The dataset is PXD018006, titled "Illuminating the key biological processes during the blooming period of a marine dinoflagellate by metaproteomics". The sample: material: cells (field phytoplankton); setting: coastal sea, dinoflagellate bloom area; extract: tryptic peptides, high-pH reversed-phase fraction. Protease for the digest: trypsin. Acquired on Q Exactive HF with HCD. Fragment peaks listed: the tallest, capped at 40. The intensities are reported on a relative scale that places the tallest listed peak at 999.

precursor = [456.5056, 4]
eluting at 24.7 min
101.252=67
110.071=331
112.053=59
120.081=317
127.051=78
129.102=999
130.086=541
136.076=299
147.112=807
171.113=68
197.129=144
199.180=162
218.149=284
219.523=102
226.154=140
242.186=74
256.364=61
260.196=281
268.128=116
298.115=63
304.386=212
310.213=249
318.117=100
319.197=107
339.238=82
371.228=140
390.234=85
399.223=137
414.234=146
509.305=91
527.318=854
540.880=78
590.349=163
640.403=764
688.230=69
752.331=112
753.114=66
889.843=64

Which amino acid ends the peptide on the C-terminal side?
K = lysine.

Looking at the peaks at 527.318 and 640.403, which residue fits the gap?
Gap of 113.085 observed, consistent with residue mass 113.084 for leucine or isoleucine (L/I).

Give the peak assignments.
{"y1 +K": 147.112, "y2 +A": 218.149, "y3 +T": 319.197, "y4 +A": 390.234, "y6 +SL": 590.349, "b2 +KP": 226.154, "b4 +ST": 414.234, "b5 +I": 527.318, "b6 +L": 640.403, "y1-H2O": 129.102, "y1-NH3": 130.086, "b5-H2O": 509.305, "internal IG": 171.113, "internal PSTI": 399.223, "imm. H": 110.071}

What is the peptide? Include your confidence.
1. KPSTILIGDGNHSLATAK, probability 99%

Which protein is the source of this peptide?
DUF1015 domain-containing protein (PCOR1329_LOCUS28340, A0ABN9SCJ4, Prorocentrum cordatum), residues 280 to 297; the same sequence is also encoded elsewhere (other genes: 4).